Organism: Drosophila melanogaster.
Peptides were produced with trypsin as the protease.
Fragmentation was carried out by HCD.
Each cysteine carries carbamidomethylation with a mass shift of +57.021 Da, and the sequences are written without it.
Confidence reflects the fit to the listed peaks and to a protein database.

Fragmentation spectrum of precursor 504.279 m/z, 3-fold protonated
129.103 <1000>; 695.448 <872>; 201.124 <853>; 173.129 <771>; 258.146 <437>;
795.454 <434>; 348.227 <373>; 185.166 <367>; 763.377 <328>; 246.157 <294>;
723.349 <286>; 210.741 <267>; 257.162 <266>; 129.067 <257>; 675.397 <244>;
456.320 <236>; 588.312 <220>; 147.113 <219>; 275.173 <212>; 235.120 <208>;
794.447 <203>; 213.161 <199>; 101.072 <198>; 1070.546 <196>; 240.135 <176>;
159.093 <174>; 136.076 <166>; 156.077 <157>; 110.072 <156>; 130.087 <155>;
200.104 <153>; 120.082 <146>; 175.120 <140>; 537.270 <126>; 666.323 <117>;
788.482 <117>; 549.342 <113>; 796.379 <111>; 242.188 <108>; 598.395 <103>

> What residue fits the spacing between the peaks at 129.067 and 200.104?
Measured gap 71.037 versus residue mass 71.037: a match to alanine (A).

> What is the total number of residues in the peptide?
The peptide is 13 residues long.

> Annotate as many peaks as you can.
y1+ 147.113 | y2+ 275.173 | y4+ 537.270 | y5+ 723.349 | y8+ 1070.546 | b2+ 129.067 | b3+ 200.104 | b7+ 675.397 | b8+ 788.482 | y1-H2O+ 129.103 | y1-NH3+ 130.087 | y2-H2O+ 257.162 | y2-NH3+ 258.146 | a2+ 101.072 | internal PHIWFD 796.379 | imm H 110.072 | imm F 120.082 | imm W 159.093

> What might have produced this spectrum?
AGALKPHIWFDQK (very strong)

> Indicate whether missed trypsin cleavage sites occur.
No.

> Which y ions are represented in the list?
y1, y2, y4, y5 and y8.

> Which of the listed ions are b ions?
b2, b3, b7 and b8.

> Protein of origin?
GH19483p (Dmel\CG9581, Q9W5W7), residues 221 to 233.